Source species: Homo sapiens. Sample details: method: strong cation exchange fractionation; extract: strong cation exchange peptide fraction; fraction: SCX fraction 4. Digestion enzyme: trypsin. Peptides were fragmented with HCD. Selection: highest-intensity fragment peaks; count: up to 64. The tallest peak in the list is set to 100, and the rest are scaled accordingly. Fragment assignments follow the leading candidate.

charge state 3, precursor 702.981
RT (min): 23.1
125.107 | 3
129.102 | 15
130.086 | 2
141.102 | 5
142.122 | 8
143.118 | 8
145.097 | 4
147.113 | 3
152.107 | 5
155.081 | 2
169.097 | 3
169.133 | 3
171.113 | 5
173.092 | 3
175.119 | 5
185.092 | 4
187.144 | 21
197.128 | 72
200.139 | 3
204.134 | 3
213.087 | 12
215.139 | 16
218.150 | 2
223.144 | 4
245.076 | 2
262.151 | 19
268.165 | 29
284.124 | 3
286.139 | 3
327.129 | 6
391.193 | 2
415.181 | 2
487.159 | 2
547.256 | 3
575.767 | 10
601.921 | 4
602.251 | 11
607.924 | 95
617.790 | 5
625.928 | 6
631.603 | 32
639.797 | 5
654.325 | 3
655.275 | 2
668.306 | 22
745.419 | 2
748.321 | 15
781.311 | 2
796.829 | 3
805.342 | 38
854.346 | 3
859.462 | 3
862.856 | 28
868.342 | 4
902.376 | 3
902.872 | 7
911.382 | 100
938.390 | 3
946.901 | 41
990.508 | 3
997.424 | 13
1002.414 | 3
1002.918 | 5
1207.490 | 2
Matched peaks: y16^2 911.382; y16^3 607.924; b2-18 197.128; y17^2 946.901; y14^2 805.342; y17^3 631.603; b3-18 268.165; y15^2 862.856; y12^2 668.306; a2 187.144; y2 262.151; b2 215.139; y13^2 748.321; y18^2 997.424; internal PD 213.087; y10^2 575.767; y16-17^2 902.872; internal PDN 327.129; y11^2 639.797; internal AP-28 141.102; y1 175.119; internal PD-28 185.092; internal TA-28 145.097; internal TA 173.092; y17-17^2 938.390; internal AP 169.097; y15-17^2 854.346; y14-17^2 796.829; y16-18^2 902.376; y9^2 547.256; internal APD 284.124; internal TA-18 155.081; y3 391.193; internal PDNC[Carbamidomethyl] 487.159
Hits:
1. LTAPDNC[Carbamidomethyl]GQGGTVC[Carbamidomethyl]REESR - very strong, 99%
Molecular formula: C81H135N29O33S2; Explained intensity: 83%; Cleavages seen: 13 of 18; Neutral mass: 2105.921 Da; Order not fixed by the main ion series: G11-E16